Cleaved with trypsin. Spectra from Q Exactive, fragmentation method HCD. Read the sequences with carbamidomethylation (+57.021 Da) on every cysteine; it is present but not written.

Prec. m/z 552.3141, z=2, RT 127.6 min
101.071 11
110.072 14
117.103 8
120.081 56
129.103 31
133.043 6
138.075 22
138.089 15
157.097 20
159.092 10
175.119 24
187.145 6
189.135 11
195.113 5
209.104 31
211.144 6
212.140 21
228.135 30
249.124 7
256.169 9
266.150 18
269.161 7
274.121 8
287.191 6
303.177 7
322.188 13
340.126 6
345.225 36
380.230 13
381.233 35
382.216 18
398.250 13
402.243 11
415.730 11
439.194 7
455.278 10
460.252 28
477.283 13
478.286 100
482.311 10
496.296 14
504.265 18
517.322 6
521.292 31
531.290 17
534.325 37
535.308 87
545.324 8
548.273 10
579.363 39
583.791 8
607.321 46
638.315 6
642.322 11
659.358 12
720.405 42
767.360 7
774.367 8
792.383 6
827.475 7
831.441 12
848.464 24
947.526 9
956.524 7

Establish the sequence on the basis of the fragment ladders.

Given a precursor m/z of 552.3141 and a charge of 2+, the neutral mass equals 1102.614 Da.

y-ion ladder, read starting at the C-terminus, from H2O plus a proton (19.018):
y1 175.119: +156.101 = R
y3 345.225: +170.106 = a gap that fits A + V, or G + L/I (order open)
y4 460.252: +115.027 = tentatively D
y5 607.321: +147.069 = F
y6 720.405: +113.084 = L/I
y7 848.464: +128.059 = Q
y8 947.526: +99.062 = V
Gap from the last y ion to MH+: 156.09 = a gap that fits R, or G + V (order open)

b ions in order from the N-terminus, measured from a proton (1.007):
b ion 157.097: +156.090 = a gap that fits R, or G + V (order open)
b ion 256.169: +99.072 = V

That gives (156.090 Da)VQLF(115.027 Da)(170.106 Da)R; these steps do not settle the rest. Mass does not tell L from I, so L stands for either.

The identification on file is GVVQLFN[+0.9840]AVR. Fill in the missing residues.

156.090 = GV (calculated 156.090)
115.027 = N[+0.9840] (calculated 115.027)
170.106 = AV (calculated 170.106)
The peptide's calculated mass is 1102.613 Da.

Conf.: 99%
Assignments:
101.071	immonium Q
120.081	immonium F
129.103	a2
157.097	b2
175.119	y1
256.169	b3
345.225	y3
460.252	y4
607.321	y5
720.405	y6
831.441	y7-NH3
848.464	y7
947.526	y8